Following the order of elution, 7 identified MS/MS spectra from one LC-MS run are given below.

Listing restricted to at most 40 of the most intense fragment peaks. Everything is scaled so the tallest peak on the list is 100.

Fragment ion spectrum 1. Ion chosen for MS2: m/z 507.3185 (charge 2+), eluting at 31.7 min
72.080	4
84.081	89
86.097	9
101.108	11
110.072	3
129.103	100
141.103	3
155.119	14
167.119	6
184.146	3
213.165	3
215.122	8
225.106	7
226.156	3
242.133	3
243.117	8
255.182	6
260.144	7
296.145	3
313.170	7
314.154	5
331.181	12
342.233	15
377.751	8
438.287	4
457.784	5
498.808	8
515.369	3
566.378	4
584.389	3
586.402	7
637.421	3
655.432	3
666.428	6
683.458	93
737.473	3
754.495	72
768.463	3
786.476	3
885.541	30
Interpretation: KMAPALRKV
Confidence: 99%
Alternative assignments: none
Modified residues: none
Chemical formula: C45H84N14O10S
Precursor error: +0.9 ppm
Source protein: NADH dehydrogenase [ubiquinone] iron-sulfur protein 7, mitochondrial (NDUFS7, O75251)
Organism: Homo sapiens
Identified fragments:
  515.369 y_4
  586.402 y_5
  683.458 y_6
  342.233 y_6 2+
  754.495 y_7
  377.751 y_7 2+
  885.541 y_8
  260.144 b_2
  331.181 b_3
  768.463 b_7
  666.428 y_6-NH3
  737.473 y_7-NH3
  242.133 b_2-H2O
  243.117 b_2-NH3
  313.170 b_3-H2O
  314.154 b_3-NH3
  101.108 a_1
  498.808 p-NH3 2+
  438.287 int. PALR
  566.378 int. PALRK
  72.080 immonium V
  84.081 immonium K-NH3
  86.097 immonium L/I

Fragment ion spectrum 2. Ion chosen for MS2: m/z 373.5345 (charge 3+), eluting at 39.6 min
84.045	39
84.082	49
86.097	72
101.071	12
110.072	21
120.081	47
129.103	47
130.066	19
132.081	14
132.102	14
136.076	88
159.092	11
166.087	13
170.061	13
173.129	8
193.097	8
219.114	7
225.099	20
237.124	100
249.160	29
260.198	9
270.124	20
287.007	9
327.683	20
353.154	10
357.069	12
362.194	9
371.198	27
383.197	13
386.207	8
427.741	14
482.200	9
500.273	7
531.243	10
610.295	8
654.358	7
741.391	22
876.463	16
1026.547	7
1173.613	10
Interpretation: TYLSHQEKL
Confidence: 99%
Alternative assignments: none
Modified residues: none
Chemical formula: C50H79N13O16
Precursor error: +4.4 ppm
Source protein: Nesprin-2 (SYNE2, Q8WXH0)
Organism: Homo sapiens
Identified fragments:
  132.102 y_1
  260.198 y_2
  654.358 y_5
  327.683 y_5 2+
  741.391 y_6
  371.198 y_6 2+
  427.741 y_7 2+
  500.273 y_4-NH3
  362.194 y_6-H2O 2+
  237.124 a_2
  225.099 int. SH
  386.207 int. QEK
  482.200 int. SHQE
  84.045 immonium E-H2O
  84.082 immonium K-NH3
  86.097 immonium L/I
  101.071 immonium Q
  110.072 immonium H
  136.076 immonium Y

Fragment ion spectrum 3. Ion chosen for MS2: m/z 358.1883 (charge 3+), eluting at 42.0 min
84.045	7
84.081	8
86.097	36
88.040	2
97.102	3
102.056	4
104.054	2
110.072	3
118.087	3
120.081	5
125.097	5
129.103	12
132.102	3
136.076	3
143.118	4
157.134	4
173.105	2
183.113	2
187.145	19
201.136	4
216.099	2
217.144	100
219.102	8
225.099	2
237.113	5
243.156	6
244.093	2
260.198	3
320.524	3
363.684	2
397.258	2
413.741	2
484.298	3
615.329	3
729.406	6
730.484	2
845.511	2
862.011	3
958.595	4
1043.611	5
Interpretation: TLNEMSHKL
Confidence: 98%
Alternative assignments: none
Modified residues: none
Chemical formula: C45H77N13O15S
Precursor error: +4.5 ppm
Source protein: Magnesium transporter NIPA2 (NIPA2, Q8N8Q9)
Organism: Homo sapiens
Identified fragments:
  132.102 y_1
  260.198 y_2
  397.258 y_3
  615.329 y_5
  363.684 y_6-H2O 2+
  187.145 a_2
  84.045 immonium E-H2O
  84.081 immonium K-NH3
  86.097 immonium L/I
  102.056 immonium E
  104.054 immonium M
  110.072 immonium H

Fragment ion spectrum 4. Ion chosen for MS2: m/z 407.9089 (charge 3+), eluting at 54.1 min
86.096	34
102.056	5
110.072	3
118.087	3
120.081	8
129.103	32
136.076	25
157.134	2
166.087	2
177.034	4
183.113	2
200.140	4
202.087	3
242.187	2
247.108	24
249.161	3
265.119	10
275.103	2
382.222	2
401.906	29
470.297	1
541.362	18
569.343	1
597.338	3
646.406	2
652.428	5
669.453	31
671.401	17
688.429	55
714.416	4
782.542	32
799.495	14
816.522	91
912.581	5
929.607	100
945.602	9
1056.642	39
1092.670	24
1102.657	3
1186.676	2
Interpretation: EYIKPRLRF
Confidence: 99%
Alternative assignments: none
Modified residues: none
Chemical formula: C58H92N16O13
Precursor error: +1.5 ppm
Source protein: UBX domain-containing protein 2B (UBXN2B, Q14CS0)
Organism: Homo sapiens
Identified fragments:
  166.087 y_1
  688.429 y_5
  816.522 y_6
  929.607 y_7
  1092.670 y_8
  1056.642 b_8
  671.401 y_5-NH3
  799.495 y_6-NH3
  912.581 y_7-NH3
  275.103 b_2-H2O
  102.056 a_1
  265.119 a_2
  401.906 p-H2O 3+
  242.187 int. IK
  86.096 immonium L/I
  120.081 immonium F
  136.076 immonium Y

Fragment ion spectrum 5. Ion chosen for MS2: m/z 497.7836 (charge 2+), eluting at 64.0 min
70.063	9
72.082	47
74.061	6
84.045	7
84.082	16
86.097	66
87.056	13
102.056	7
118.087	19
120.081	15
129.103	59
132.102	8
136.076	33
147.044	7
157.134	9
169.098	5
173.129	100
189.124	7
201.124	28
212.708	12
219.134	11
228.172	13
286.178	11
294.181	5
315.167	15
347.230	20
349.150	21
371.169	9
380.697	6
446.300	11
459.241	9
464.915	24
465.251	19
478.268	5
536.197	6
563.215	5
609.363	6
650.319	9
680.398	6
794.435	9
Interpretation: SLNAYVKSI
Confidence: 99%
Alternative assignments: none
Modified residues: none
Chemical formula: C45H75N11O14
Precursor error: +3.2 ppm
Source protein: tRNA (guanosine(18)-2'-O)-methyltransferase TARBP1 (TARBP1, Q13395)
Organism: Homo sapiens
Identified fragments:
  132.102 y_1
  219.134 y_2
  347.230 y_3
  446.300 y_4
  609.363 y_5
  680.398 y_6
  201.124 b_2
  315.167 b_3
  173.129 a_2
  228.172 int. VK
  349.150 int. NAY
  478.268 int. YVKS
  72.082 immonium V
  84.082 immonium K-NH3
  86.097 immonium L/I
  87.056 immonium N
  136.076 immonium Y

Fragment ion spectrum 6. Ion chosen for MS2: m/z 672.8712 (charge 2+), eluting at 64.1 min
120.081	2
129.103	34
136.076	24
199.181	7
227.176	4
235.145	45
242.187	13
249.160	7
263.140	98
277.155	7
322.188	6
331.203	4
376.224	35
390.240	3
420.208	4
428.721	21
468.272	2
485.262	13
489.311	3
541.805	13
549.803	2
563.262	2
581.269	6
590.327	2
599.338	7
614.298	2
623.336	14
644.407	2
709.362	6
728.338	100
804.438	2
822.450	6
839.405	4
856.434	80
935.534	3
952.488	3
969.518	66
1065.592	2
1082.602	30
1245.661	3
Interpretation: VYILKGGYERF
Confidence: 99%
Alternative assignments: none
Modified residues: none
Chemical formula: C65H97N15O16
Precursor error: +3.0 ppm
Source protein: Serine/threonine/tyrosine-interacting-like protein 1 (STYXL1, Q9Y6J8)
Organism: Homo sapiens
Identified fragments:
  322.188 y_2
  614.298 y_4
  728.338 y_6
  856.434 y_7
  428.721 y_7 2+
  969.518 y_8
  485.262 y_8 2+
  1082.602 y_9
  541.805 y_9 2+
  1245.661 y_10
  623.336 y_10 2+
  263.140 b_2
  376.224 b_3
  489.311 b_4
  590.327 b_10 2+
  839.405 y_7-NH3
  420.208 y_7-NH3 2+
  952.488 y_8-NH3
  235.145 a_2
  199.181 int. IL-CO
  227.176 int. IL
  242.187 int. LK
  249.160 int. YI-CO
  277.155 int. YI
  390.240 int. YIL
  120.081 immonium F
  136.076 immonium Y

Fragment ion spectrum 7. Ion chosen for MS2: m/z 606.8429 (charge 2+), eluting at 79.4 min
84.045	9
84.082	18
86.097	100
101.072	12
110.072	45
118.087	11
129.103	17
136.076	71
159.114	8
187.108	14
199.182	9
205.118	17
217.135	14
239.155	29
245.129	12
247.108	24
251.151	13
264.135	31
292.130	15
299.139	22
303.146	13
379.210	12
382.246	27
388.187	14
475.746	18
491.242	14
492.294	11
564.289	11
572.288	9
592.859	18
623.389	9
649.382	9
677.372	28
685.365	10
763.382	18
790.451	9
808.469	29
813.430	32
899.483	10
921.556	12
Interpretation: QYLGQIQHIL
Confidence: 90%
Alternative assignments: none
Modified residues: none
Chemical formula: C56H89N15O15
Precursor error: +4.1 ppm
Source protein: Thymidylate synthase (TYMS, P04818)
Organism: Homo sapiens
Identified fragments:
  382.246 y_3
  623.389 y_5
  808.469 y_7
  921.556 y_8
  292.130 b_2
  492.294 y_4-H2O
  388.187 b_3-NH3
  572.288 b_5-H2O
  685.365 b_6-H2O
  813.430 b_7-H2O
  475.746 b_8-H2O 2+
  101.072 a_1
  264.135 a_2
  251.151 int. HI
  379.210 int. IQH
  84.045 immonium Q-NH3
  86.097 immonium L/I
  110.072 immonium H
  136.076 immonium Y

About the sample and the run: Species sampled: Homo sapiens. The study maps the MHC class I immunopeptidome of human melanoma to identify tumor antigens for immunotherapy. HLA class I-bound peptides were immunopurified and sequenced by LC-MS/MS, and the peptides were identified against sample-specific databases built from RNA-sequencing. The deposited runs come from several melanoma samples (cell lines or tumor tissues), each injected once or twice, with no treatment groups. Sample details: extract: MHC class I immunoprecipitated peptides. Sample preparation did not include digestion with a protease. Spectrometer: orbitrap.